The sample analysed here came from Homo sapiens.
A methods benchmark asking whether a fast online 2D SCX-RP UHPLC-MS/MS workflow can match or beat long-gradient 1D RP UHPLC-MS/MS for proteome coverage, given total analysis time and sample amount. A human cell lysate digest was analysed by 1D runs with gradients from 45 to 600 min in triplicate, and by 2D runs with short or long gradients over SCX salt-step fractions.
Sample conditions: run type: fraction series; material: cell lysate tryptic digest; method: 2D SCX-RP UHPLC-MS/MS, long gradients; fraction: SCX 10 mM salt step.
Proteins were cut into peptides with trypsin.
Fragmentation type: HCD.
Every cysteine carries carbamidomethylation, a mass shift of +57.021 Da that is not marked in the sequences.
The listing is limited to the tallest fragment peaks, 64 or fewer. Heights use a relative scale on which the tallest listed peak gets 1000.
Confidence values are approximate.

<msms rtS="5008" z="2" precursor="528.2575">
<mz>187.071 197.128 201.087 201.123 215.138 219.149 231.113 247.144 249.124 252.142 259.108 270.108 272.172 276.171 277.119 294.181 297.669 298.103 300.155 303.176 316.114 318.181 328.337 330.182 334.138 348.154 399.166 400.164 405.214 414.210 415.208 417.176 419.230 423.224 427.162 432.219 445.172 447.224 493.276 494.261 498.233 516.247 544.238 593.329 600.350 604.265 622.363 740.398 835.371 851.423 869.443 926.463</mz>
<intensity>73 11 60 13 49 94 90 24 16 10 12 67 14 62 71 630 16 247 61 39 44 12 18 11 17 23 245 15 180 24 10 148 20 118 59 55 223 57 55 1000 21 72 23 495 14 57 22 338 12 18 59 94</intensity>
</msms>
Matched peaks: 294.181 -> y2; 423.224 -> y3; 494.261 -> y4; 593.329 -> y5; 740.398 -> y6; 869.443 -> y7; 926.463 -> y8; 187.071 -> b2; 316.114 -> b3; 276.171 -> y2-H2O; 405.214 -> y3-H2O; 851.423 -> y7-H2O; 298.103 -> b3-H2O; 445.172 -> b4-H2O; 544.238 -> b5-H2O; 201.087 -> int. AQ[+0.9840]; 219.149 -> int. FV-CO; 247.144 -> int. FV; 249.124 -> int. EF-CO; 259.108 -> int. EF-H2O; 277.119 -> int. EF; 300.155 -> int. VAQ[+0.9840]; 318.181 -> int. FVA; 334.138 -> int. GEF; 348.154 -> int. AQ[+0.9840]F; 447.224 -> int. EFVA
Call: EGEFVAQ[+0.9840]FK (almost certain)
Elemental formula: C49H70N10O16
Intensity explained: 78%
Measured neutral mass: 1054.500 Da
Stretches of unproven order: F8-K9